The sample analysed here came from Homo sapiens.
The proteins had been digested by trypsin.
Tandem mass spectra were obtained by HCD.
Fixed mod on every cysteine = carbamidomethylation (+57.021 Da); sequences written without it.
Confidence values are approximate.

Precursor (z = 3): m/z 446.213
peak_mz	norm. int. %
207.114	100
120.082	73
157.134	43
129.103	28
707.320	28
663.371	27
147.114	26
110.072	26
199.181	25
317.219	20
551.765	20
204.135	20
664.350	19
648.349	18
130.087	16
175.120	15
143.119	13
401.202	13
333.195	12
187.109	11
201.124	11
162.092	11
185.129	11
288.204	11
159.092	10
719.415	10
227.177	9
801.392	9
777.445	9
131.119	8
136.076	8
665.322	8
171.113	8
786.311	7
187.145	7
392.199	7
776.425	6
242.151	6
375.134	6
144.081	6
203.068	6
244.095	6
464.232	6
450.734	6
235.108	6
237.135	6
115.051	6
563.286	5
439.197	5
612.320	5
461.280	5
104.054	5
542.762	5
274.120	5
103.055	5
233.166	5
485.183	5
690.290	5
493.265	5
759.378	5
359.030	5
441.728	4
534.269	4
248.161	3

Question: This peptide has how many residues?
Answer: Residue count: 12.

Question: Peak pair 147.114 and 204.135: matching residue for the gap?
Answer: That is a gap of 57.021, so it matches glycine (G) (residue mass 57.021).

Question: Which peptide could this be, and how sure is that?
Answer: SFSDVHTMDLGK, probability 0.99

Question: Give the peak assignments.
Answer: imm M (104.05) | imm H (110.07) | imm F (120.08) | y1-H2O (129.10) | y1-NH3 (130.09) | internal-LG-CO (143.12) | y1 (147.11) | internal-LG (171.11) | y2-NH3 (187.11) | internal-SD (203.07) | y2 (204.14) | a2 (207.11) | b2 (235.11) | internal-VH (237.14) | y3 (317.22) | y7-H2O^2+ (392.20) | y7^2+ (401.20) | internal-SDVH (439.20) | y8-H2O^2+ (441.73) | y8^2+ (450.73) | internal-HTMD (485.18) | y10-H2O^2+ (542.76) | y10^2+ (551.77) | y5 (563.29) | y7 (801.39)

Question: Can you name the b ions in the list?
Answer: b2.

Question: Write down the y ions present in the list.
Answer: y1, y2, y3, y5, y7, y8 and y10.